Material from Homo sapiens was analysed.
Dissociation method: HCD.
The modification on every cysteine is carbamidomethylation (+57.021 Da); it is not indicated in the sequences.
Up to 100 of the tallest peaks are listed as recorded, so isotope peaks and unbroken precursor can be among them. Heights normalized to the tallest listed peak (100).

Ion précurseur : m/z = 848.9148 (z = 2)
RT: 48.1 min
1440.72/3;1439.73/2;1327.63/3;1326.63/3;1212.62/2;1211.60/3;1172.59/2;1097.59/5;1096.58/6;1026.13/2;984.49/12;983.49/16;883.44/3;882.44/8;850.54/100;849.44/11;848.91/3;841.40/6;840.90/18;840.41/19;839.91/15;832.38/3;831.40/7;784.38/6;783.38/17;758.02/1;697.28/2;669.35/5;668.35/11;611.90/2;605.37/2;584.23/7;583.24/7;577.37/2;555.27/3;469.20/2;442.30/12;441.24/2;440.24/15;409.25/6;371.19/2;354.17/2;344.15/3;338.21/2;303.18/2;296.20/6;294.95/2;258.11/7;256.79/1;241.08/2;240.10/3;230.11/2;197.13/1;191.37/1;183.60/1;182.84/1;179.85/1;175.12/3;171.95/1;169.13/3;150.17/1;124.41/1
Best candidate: QELDDLTVDLDHQR (99%)
Calculated mass: 1695.8064 Da; Precursor error: +5.1 ppm; Bonds covered: 12 of 13; Species: Homo sapiens; Precursor neutral mass: 1695.815 Da
Identified fragments: y1 (175.12), a2 (230.11), b2-H2O (240.10), b2-NH3 (241.08), b2 (258.11), y2 (303.18), int(LDD) (344.15), b3-NH3 (354.17), b3 (371.19), y3 (440.24), y3 isotope (441.24), b4-NH3 (469.20), y4 (555.27), b5-H2O (583.24), b5-NH3 (584.23), y5 (668.35), y5 isotope (669.35), y6 (783.38), y6 isotope (784.38), precursor-H2O^2+ (839.91), precursor-NH3^2+ (840.41), precursor-NH3^2+ isotope (840.90), precursor-NH3^2+ 2nd isotope (841.40), precursor^2+ (848.91), y7 (882.44), y7 isotope (883.44), y8 (983.49), y8 isotope (984.49), y9 (1096.58), y9 isotope (1097.59), y10 (1211.60), y11 (1326.63), y11 isotope (1327.63), y12 (1439.73)